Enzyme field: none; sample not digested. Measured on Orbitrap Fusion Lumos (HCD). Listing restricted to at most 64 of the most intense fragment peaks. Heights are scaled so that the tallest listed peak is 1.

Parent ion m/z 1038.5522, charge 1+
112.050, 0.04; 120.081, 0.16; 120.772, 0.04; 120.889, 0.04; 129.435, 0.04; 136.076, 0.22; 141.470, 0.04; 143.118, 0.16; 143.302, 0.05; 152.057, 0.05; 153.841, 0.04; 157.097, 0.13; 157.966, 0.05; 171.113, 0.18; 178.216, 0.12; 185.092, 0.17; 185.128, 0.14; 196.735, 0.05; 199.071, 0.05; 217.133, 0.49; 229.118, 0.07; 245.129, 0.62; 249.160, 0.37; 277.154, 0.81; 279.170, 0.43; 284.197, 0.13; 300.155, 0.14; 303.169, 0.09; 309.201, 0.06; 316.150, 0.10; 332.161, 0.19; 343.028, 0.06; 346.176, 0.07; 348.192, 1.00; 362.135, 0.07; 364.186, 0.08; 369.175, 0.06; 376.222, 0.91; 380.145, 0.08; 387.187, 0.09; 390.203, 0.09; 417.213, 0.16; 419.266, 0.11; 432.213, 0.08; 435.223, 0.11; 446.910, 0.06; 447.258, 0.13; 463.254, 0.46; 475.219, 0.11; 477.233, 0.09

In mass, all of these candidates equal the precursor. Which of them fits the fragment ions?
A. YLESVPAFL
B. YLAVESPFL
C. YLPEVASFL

Which one? B, YLAVESPFL. Number of matched b and y ions: 3 for A, 6 for B and 2 for C.

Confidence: 99%
Peak identities:
y2 +FL: 279.17
y3 +P: 376.22
y4 +S: 463.25
b2 +YL: 277.15
b3 +A: 348.19
b4 +V: 447.26
a2: 249.16
a4: 419.27
int. AV-CO: 143.12
int. SP-CO: 157.10
int. AV: 171.11
int. SP: 185.09
int. LA: 185.13
int. PF-CO: 217.13
int. VE: 229.12
int. PF: 245.13
int. LAV: 284.20
int. AVE: 300.16
int. VES: 316.15
int. SPF: 332.16
int. AVES: 387.19
imm. F: 120.08
imm. Y: 136.08